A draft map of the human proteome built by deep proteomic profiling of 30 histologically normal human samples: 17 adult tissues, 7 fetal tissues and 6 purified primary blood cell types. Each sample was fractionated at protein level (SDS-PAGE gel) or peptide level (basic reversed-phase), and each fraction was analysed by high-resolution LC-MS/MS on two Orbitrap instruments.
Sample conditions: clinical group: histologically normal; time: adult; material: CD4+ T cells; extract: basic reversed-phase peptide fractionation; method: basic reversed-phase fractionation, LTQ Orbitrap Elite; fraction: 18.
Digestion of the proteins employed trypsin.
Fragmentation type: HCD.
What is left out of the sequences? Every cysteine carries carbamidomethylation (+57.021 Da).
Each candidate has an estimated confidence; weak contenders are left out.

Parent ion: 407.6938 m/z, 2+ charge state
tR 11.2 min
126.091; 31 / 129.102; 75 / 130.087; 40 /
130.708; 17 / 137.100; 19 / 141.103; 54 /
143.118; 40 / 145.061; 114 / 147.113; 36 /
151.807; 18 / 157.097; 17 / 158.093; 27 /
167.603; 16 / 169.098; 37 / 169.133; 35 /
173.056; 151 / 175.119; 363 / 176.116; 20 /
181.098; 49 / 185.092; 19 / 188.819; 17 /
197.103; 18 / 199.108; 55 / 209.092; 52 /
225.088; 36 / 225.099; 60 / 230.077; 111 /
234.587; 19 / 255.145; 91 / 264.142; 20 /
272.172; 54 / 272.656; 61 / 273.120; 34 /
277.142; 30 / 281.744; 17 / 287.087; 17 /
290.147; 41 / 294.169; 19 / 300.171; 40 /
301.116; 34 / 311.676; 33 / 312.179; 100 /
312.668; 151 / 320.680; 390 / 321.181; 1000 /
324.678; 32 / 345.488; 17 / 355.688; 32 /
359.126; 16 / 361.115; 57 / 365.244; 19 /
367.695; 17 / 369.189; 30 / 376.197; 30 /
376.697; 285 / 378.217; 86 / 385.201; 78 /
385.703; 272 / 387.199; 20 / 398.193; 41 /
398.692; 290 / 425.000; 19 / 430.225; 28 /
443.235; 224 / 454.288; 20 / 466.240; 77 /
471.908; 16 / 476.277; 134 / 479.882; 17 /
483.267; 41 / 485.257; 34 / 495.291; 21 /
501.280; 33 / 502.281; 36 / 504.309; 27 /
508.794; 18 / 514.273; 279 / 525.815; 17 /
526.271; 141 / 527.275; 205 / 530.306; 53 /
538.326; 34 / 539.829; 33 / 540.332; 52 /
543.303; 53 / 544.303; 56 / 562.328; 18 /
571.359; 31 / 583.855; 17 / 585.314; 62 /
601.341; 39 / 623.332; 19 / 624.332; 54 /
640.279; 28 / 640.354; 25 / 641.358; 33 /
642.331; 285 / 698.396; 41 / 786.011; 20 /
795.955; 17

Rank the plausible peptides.
[Carbamyl]-EGAAGNPR
Match probability: 0.99

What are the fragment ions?
ion	m/z
a1	145.06
y1-NH3	158.09
b1	173.06
y1	175.12
b2	230.08
y2-NH3	255.15
y2	272.17
a3	273.12
b3	301.12
y3-NH3	369.19
parent-H2O++	398.69
y4	443.24
y5	514.27
y6	585.31
b7	640.28
y7	642.33

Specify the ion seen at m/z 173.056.
The peak at m/z 173.056 is assigned to b1, which represents the first residue (E), charge 1+.